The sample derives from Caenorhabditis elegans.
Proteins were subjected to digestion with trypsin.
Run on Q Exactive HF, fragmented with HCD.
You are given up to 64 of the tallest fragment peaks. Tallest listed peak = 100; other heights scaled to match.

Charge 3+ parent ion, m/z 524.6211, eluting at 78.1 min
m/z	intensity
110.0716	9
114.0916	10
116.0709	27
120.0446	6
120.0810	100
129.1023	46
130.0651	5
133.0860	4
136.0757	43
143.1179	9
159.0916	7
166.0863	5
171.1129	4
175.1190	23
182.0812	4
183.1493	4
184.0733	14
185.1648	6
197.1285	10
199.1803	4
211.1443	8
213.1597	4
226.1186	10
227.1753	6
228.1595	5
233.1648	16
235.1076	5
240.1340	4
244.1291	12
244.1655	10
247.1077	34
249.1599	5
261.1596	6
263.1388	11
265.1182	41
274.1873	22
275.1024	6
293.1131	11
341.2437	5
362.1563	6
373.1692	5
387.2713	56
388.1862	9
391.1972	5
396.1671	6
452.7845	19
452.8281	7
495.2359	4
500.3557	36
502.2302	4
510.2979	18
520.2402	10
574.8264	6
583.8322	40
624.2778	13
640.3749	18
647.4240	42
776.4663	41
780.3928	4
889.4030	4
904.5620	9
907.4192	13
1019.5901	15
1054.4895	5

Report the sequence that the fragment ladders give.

The precursor m/z of 524.6211 at charge 3+ translates to a neutral mass of 1570.841 Da.

Here is the y series, read from the C-terminus and starting from water plus a proton (19.018):
y1 175.1190: +156.1012 = R
y2 274.1873: +99.0683 = V
y3 387.2713: +113.0840 = L/I
y4 500.3557: +113.0844 = L/I
y5 647.4240: +147.0683 = F
y6 776.4663: +129.0423 = E
y7 904.5620: +128.0957 = K
y8 1019.5901: +115.0281 = D
Remaining mass between the last y ion and MH+: 552.26 = an unresolved gap

What the steps support is [552.26]DKEFLLVR; they leave the rest open. L is written for L/I.

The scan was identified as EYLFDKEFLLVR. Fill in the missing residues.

EYLF accounts for the 552.26 gap (calc. 552.258).
Peptide mass: 1570.840 Da (calculated).

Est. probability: 0.99
Peak annotations:
* 175.1190 = y1
* 274.1873 = y2
* 387.2713 = y3
* 500.3557 = y4
* 647.4240 = y5
* 776.4663 = y6
* 904.5620 = y7
* 452.7845 = y7 2+
* 1019.5901 = y8
* 510.2979 = y8 2+
* 583.8322 = y9 2+
* 640.3749 = y10 2+
* 293.1131 = b2
* 574.8264 = y9-H2O 2+
* 275.1024 = b2-H2O
* 388.1862 = b3-H2O
* 907.4192 = b7-H2O
* 1054.4895 = b8-H2O
* 265.1182 = a2
* 185.1648 = internal LV-CO
* 199.1803 = internal LL-CO
* 213.1597 = internal LV
* 227.1753 = internal LL
* 233.1648 = internal LF-CO
* 244.1291 = internal DK
* 261.1596 = internal LF
* 373.1692 = internal DKE
* 391.1972 = internal FDK
* 520.2402 = internal FDKE
* 120.0810 = imm. F
* 136.0757 = imm. Y